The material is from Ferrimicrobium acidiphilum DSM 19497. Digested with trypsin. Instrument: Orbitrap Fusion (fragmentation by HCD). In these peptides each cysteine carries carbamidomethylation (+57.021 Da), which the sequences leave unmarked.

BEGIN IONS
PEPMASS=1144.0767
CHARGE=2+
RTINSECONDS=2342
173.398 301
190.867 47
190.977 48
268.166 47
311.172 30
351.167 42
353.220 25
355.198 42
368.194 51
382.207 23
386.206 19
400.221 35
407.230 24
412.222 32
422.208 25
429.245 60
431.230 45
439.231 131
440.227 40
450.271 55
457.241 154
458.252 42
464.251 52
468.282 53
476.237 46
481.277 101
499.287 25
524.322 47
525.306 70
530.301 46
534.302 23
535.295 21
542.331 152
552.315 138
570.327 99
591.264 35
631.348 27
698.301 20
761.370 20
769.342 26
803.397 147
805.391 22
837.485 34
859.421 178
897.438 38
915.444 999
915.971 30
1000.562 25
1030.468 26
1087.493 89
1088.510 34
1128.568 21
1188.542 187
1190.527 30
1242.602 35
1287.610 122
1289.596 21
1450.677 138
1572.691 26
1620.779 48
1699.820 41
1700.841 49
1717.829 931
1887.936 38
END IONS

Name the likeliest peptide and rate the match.
AGASLGIPGLYVTGDPGGIDEEAK (prob. 99%)

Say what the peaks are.
476.237	y4+
591.264	y5+
761.370	y7+
915.444	y9+
1030.468	y10+
1087.493	y11+
1188.542	y12+
1287.610	y13+
1450.677	y14+
1620.779	y16+
1717.829	y17+
859.421	y17++
915.971	y18++
1887.936	y19+
400.221	b5+
457.241	b6+
570.327	b7+
837.485	b10+
897.438	y9-H2O+
1699.820	y17-H2O+
382.207	b5-H2O+
439.231	b6-H2O+
552.315	b7-H2O+
429.245	a6+
542.331	a7+
268.166	int GIP
431.230	int PGLY
530.301	int PGLYV
631.348	int PGLYVT

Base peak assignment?
The peak at m/z 915.444 belongs to y9+, i.e. the last 9 residues (PGGIDEEAK), charge 1+.

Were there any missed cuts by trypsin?
Missed sites: 0.

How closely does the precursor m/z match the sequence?
Calculated m/z: 1144.0763; error: +0.4 ppm.